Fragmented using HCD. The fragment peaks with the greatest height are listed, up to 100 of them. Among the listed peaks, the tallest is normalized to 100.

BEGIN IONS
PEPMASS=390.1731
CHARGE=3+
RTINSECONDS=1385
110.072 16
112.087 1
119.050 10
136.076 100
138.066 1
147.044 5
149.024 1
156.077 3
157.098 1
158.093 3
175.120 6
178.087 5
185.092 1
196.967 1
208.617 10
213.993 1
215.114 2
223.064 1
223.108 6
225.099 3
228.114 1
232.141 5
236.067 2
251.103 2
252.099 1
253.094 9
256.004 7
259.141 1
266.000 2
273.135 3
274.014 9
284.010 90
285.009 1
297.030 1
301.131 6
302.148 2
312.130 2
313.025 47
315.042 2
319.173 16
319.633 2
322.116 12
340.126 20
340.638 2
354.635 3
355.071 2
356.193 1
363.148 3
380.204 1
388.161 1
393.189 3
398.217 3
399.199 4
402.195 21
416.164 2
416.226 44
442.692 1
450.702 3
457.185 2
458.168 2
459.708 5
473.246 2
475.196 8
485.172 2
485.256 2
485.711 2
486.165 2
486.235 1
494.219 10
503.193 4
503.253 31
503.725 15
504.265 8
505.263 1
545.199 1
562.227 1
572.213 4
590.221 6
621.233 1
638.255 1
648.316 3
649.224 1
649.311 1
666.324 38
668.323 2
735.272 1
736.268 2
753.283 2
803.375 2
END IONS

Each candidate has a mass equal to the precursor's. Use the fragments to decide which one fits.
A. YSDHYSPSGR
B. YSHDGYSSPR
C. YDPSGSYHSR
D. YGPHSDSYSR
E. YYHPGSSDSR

Best fit: A

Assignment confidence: firm
Fragment assignments: y1 175.120 | y2 232.141 | y3 319.173 | y4 416.226 | y4^2 208.617 | y5 503.253 | y6 666.324 | y7 803.375 | y7^2 402.195 | y8^2 459.708 | b2 251.103 | b4 503.193 | b4^2 252.099 | b6 753.283 | y1-17 158.093 | y2-17 215.114 | y3-17 302.148 | y4-18 398.217 | y4-17 399.199 | y5-17 486.235 | y6-18 648.316 | y7-18^2 393.189 | y8-18^2 450.702 | y9-18^2 494.219 | b6-18 735.272 | a2 223.108 | a4 475.196 | internal SP-28 157.098 | internal SP 185.092 | internal DH-28 225.099 | internal DH 253.094 | internal HY-28 273.135 | internal HY 301.131 | internal SDH-18 322.116 | internal SDH 340.126 | internal HYS 388.161 | imm(H) 110.072 | imm(R-17) 112.087 | imm(Y) 136.076